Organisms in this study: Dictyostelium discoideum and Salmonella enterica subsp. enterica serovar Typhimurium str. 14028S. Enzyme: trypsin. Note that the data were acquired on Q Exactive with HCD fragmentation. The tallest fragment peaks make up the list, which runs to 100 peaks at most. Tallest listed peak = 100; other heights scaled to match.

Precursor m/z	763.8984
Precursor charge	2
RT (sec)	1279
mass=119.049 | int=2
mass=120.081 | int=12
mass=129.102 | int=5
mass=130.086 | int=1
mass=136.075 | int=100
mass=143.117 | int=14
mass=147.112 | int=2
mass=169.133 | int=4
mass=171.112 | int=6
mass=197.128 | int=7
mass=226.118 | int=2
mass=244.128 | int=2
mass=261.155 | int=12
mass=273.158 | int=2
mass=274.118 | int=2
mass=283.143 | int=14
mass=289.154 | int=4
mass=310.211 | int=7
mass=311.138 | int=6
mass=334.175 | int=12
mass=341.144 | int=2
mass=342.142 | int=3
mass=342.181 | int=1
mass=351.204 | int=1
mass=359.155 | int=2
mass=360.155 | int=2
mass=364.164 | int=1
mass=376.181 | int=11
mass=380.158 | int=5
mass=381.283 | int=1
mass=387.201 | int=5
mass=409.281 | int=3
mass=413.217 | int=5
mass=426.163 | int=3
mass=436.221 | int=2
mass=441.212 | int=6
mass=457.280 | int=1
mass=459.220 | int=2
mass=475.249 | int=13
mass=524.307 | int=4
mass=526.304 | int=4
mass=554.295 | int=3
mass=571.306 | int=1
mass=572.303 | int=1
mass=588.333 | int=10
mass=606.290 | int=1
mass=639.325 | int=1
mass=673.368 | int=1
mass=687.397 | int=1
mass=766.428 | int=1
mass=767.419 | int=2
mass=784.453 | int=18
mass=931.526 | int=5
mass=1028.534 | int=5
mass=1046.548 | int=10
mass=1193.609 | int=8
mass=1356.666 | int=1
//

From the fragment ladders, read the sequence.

The 2+ precursor ion, m/z 763.8984, has neutral mass 1525.782 Da.

y series from the C-terminal end, starting value H2O + H+ (19.018):
y1 147.112: +128.094 = K
y2 261.155: +114.043 = N
y3 376.181: +115.026 = D
y4 475.249: +99.068 = V
y5 588.333: +113.084 = L/I
y6 687.397: +99.064 = V
y7 784.453: +97.056 = P
y8 931.526: +147.073 = F
y9 1046.548: +115.022 = tentatively D
y10 1193.609: +147.061 = F
Subtracting the last y ion from MH+: 333.18 = a gap (residues unknown)

The b-ion series, read from the N-terminus, with a start of 1.007 (one proton):
b2 171.112: +170.105 = maybe A + V, or G + L/I; order not shown
b3 334.175: +163.063 = Y

Together the steps give (170.105 Da)YF(115.022 Da)FPVLVDNK, with each open stretch written as its mass. L stands for leucine or isoleucine, which have the same mass.

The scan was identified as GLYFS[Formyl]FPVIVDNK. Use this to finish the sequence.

170.105 Da is GL, whose residues add up to 170.106.
115.022 Da is S[Formyl], whose residues add up to 115.027.
The whole peptide comes to 1525.782 Da, against 1525.782 measured.

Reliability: probable
What each peak is: 120.081 [immonium F], 129.102 [y1-H2O], 130.086 [y1-NH3], 136.075 [immonium Y], 143.117 [a2], 147.112 [y1], 169.133 [internal-PV-CO], 171.112 [b2], 197.128 [internal-PV], 244.128 [y2-NH3], 261.155 [y2], 283.143 [internal-YF-CO], 310.211 [internal-PVI], 311.138 [internal-YF], 334.175 [b3], 342.142 [internal-S[Formyl]FP-H2O], 359.155 [y3-NH3], 360.155 [internal-S[Formyl]FP], 376.181 [y3], 409.281 [internal-PVIV], 426.163 [internal-YFS[Formyl]], 457.280 [internal-FPVI], 459.220 [internal-S[Formyl]FPV], 475.249 [y4], 524.307 [internal-PVIVD], 571.306 [y5-NH3], 588.333 [y5], 687.397 [y6], 784.453 [y7], 931.526 [y8], 1028.534 [y9-H2O], 1046.548 [y9], 1193.609 [y10]